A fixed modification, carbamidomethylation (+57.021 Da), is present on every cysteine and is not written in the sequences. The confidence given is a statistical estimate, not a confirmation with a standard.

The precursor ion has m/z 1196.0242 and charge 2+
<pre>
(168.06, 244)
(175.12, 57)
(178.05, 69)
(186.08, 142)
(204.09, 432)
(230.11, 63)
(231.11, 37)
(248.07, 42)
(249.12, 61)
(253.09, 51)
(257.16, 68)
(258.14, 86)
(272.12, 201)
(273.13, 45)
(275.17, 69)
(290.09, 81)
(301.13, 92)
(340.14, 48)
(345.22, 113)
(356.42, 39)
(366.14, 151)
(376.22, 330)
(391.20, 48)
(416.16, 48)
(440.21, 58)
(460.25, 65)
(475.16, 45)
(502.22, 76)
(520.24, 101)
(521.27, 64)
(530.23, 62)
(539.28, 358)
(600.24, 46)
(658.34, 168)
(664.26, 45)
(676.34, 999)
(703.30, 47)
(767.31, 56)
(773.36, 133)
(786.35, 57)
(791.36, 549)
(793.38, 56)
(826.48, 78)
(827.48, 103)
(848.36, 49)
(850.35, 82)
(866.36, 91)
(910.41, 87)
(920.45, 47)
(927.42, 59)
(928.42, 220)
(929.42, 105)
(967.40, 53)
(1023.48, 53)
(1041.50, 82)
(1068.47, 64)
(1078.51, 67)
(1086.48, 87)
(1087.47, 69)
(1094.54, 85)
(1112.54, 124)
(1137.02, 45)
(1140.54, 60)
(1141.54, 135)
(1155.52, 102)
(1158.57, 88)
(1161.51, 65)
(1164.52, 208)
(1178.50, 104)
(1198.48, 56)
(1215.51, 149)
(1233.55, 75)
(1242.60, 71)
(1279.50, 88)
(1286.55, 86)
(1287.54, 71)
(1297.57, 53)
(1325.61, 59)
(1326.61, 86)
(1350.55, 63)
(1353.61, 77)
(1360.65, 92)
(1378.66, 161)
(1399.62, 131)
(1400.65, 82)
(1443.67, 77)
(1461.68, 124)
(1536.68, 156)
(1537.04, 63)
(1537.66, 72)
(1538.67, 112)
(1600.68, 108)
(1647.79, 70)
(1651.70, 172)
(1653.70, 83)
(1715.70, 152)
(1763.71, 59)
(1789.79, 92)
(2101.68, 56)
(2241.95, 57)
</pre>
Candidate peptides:
- GDVFTCSVM[+15.9949]HEALHN[+0.9840]HYTQK	99%
Modified residues: oxidation on M9 and deamidation on N15
Elemental formula: C102H151N29O34S2
Calculated monoisotopic mass: 2390.0420 Da
Matched intensity: 46%
Bonds covered: 11 of 19
Observed mass: 2390.034 Da
Residues the ladder does not order: G1-V3, F4-T5, C6-V8, M9-E11, Q19-K20
Matched peaks: y5 = 676.34, y6 = 791.36, y4 = 539.28, y3 = 376.22, y7 = 928.42, b3 = 272.12, b15-CH4SO = 1651.70, b14-CH4SO = 1536.68, b15 = 1715.70, y6-H2O = 773.36, b13-CH4SO = 1399.62, y9 = 1112.54, y12-CH4SO = 1461.68, b14 = 1600.68, b5 = 520.24, internal-HY = 301.13, b8 = 866.36, b11 = 1279.50, y7-H2O = 910.41, y2-NH3 = 258.14, y8 = 1041.50, b5-H2O = 502.22, y2 = 275.17, y2-H2O = 257.16, y4-H2O = 521.27, internal-TQ = 230.11, internal-HYTQ = 530.23, internal-FT = 249.12, y8-H2O = 1023.48, internal-HN[+0.9840] = 253.09, b8-H2O = 848.36, internal-FT-H2O = 231.11

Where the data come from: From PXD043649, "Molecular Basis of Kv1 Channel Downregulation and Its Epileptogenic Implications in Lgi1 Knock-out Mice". Organism of origin: Mus musculus. Conditions of this sample: extract: anti-Kv1.2 immunoprecipitate (CHAPS-solubilised). Peptides were generated by digestion with trypsin. MS instrument: Q Exactive.